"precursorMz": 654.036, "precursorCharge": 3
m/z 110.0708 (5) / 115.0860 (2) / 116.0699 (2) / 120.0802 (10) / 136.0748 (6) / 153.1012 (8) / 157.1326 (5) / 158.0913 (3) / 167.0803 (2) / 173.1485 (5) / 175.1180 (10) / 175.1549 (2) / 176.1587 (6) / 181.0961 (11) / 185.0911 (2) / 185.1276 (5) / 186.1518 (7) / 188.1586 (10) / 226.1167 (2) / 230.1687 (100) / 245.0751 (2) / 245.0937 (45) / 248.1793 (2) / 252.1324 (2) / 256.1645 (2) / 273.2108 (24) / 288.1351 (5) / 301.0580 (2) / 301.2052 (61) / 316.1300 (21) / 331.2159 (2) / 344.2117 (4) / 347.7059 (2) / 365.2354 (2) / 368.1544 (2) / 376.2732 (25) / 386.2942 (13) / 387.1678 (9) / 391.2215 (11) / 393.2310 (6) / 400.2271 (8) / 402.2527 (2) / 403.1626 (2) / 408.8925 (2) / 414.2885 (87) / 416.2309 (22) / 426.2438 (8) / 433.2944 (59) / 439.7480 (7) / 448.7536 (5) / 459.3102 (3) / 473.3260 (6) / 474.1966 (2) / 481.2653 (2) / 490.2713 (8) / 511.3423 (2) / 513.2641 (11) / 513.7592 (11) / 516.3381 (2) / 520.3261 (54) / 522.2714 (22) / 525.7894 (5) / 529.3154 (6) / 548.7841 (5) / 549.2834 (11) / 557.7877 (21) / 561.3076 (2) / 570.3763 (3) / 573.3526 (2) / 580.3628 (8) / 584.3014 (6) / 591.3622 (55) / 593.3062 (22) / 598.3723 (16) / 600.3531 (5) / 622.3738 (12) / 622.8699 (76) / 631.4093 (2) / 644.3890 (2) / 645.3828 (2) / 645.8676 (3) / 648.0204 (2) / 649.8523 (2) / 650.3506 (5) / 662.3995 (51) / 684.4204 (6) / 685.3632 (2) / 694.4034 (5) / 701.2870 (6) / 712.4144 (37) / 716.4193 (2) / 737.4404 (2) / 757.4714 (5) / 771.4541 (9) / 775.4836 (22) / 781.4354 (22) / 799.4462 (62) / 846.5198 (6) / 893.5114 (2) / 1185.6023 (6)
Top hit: [TMT6plex]-ALPSNSPM[Oxidation]AALAASGK[TMT6plex], confident
Mods: a TMT 6/10/11-plex tag on the N-terminus, oxidation on M8 and a TMT 6/10/11-plex tag on K16; Chemical formula: C79[13C]8H148N20[15N]2O26S; Calculated monoisotopic mass: 1959.0865 Da; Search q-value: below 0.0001; Organism: Rattus norvegicus; Order not shown by the fragments: P7-A9
Peaks accounted for: [(230.1687, "whole tag"), (414.2885, "b_2"), (799.4462, "b_6"), (301.2052, "b_1"), (433.2944, "y_2"), (591.3622, "y_4"), (520.3261, "y_3"), (662.3995, "y_5"), (245.0937, "internal PM[Oxidation]"), (712.4144, "b_5"), (376.2732, "y_1"), (273.2108, "a_1"), (781.4354, "b_6-H2O"), (775.4836, "y_6"), (316.1300, "internal PM[Oxidation]A"), (598.3723, "b_4"), (386.2942, "a_2"), (387.1678, "internal PM[Oxidation]AA"), (771.4541, "a_6"), (580.3628, "b_4-H2O"), (684.4204, "a_5"), (1185.6023, "b_10"), (846.5198, "y_7"), (185.1276, "internal AL"), (694.4034, "b_5-H2O"), (757.4714, "y_6-H2O"), (157.1326, "internal AL-CO"), (570.3763, "a_4"), (644.3890, "y_5-H2O"), (256.1645, "internal AAL"), (573.3526, "y_4-H2O"), (403.1626, "internal SPM[Oxidation]A"), (185.0911, "internal PS"), (511.3423, "b_3"), (167.0803, "internal PS-H2O")]

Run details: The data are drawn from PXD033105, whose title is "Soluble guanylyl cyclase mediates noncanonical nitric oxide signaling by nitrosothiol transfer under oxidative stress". The study's record names Mus musculus and Rattus norvegicus. The study asks how soluble guanylyl cyclase (GC1) alpha subunit transfers nitrosothiols to other proteins (transnitrosation) under oxidative stress, including to oxidized thioredoxin 1 and RhoA. Cysteine S-nitrosation targets were identified by TMT-labelled quantitative proteomics with biotin-switch enrichment of modified peptides. Enzymatic digestion was performed using trypsin. Mass spectrometer used: Q Exactive HF.